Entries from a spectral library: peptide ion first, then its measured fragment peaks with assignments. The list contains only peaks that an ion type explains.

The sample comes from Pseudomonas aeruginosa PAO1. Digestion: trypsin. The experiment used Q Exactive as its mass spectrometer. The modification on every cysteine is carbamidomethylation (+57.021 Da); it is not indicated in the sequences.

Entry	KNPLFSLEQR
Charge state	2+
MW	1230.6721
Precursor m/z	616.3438
mz, RA, assignment
101.071, 58, imm. Q
101.107, 69, a(1)+
102.055, 209, imm. E
120.080, 124, imm. F
158.092, 49, y(1)-NH3+
175.118, 352, y(1)+
226.118, 280, b(2)-NH3+
243.144, 122, b(2)+
286.149, 75, y(2)-NH3+
303.175, 199, y(2)+
495.274, 71, y(8)++
632.334, 243, y(5)+
779.404, 368, y(6)+
892.480, 130, y(7)+
989.540, 1000, y(8)+
1103.589, 172, y(9)+
//
Match confidence: 0.99

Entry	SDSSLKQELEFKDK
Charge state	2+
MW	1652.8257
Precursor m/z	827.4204
mz, RA, assignment
101.071, 33, imm. Q
120.081, 117, imm. F
129.102, 1000, y(1)-H2O+
130.086, 79, y(1)-NH3+
147.113, 104, y(1)+
175.072, 57, a(2)+
203.065, 275, b(2)+
242.185, 52, internal LK
244.129, 64, y(2)-H2O+
245.113, 39, y(2)-NH3+
262.140, 315, y(2)+
272.088, 117, b(3)-H2O+
276.170, 107, internal FK
290.097, 67, b(3)+
359.120, 155, b(4)-H2O+
390.234, 131, y(3)+
391.196, 56, internal FKD
472.200, 98, b(5)-H2O+
537.305, 140, y(4)+
746.357, 59, b(7)+
775.395, 60, y(13)-NH3++
779.427, 74, y(6)+
875.398, 68, b(8)+
908.468, 90, y(7)+
1036.529, 111, y(8)+
1164.619, 102, y(9)+
//
Match confidence: 0.99

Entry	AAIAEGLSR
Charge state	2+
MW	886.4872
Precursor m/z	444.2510
mz, RA, assignment
115.086, 181, a(2)+
143.081, 139, b(2)+
158.092, 66, y(1)-NH3+
175.118, 190, y(1)+
245.124, 92, y(2)-NH3+
256.165, 103, b(3)+
258.107, 81, internal AEG
262.149, 44, y(2)+
432.254, 423, y(4)+
543.288, 75, y(5)-H2O+
561.296, 489, y(5)+
632.332, 1000, y(6)+
745.415, 223, y(7)+
//
Match confidence: 0.99

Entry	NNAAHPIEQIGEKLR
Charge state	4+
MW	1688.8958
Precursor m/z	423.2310
mz, RA, assignment
101.071, 116, imm. Q
102.055, 165, imm. E
110.072, 909, imm. H
175.119, 349, y(1)+
181.108, 74, internal AH-CO
183.149, 475, internal PI-CO
187.071, 40, internal GE
209.103, 168, internal AH
211.144, 167, internal PI
212.066, 61, b(2)-NH3+
235.118, 122, internal HP
240.097, 85, internal EQ-H2O
258.108, 51, internal EQ
280.139, 53, internal AAH
288.202, 162, y(2)+
340.186, 69, internal PIE
399.271, 38, y(3)-NH3+
413.249, 50, y(7)-H2O++
416.297, 290, y(3)+
468.244, 97, b(13)+++
527.329, 57, y(4)-H2O+
545.339, 128, y(4)+
585.333, 79, y(5)-NH3+
602.361, 1000, y(5)+
715.443, 294, y(6)+
826.478, 227, y(7)-NH3+
843.503, 91, y(7)+
954.533, 104, y(8)-H2O+
972.551, 47, y(8)+
1085.629, 45, y(9)+
1182.680, 105, y(10)+
//
Match confidence: 0.99